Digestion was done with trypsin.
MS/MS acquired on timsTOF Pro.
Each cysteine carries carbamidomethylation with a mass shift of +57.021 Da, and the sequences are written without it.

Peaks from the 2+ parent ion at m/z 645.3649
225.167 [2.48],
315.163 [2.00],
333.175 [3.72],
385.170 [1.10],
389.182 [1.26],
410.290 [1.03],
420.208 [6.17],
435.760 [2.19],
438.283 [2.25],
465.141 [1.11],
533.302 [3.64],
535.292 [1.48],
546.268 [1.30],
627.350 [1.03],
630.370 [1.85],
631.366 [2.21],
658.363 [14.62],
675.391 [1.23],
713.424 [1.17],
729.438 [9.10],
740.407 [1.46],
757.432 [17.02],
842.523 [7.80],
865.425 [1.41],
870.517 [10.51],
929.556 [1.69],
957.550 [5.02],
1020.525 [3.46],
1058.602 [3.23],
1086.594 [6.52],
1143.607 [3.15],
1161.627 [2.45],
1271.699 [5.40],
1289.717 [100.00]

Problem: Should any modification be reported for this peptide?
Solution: No, there is none to report.

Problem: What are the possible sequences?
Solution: RLPAGYVISEGK (99%)

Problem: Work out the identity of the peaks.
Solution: 315.16 y3-18, 333.18 y3, 389.18 internal PAGY, 420.21 y4, 435.76 b8(2+), 438.28 b4, 535.29 b10-17(2+), 630.37 a6, 658.36 b6, 729.44 a7, 740.41 b7-17, 757.43 b7, 842.52 a8, 870.52 b8, 929.56 a9, 957.55 b9, 1020.53 y10, 1058.60 a10, 1086.59 b10, 1143.61 b11, 1289.72 precursor

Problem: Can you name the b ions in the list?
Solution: b4, b6, b7, b8, b9, b10 and b11.

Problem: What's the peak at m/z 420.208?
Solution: Peak at m/z 420.208, assigned y4: the last 4 residues (SEGK), charge 1+.

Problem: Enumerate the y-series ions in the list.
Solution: y3, y4 and y10.

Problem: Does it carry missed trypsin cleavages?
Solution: 1 missed: after R1.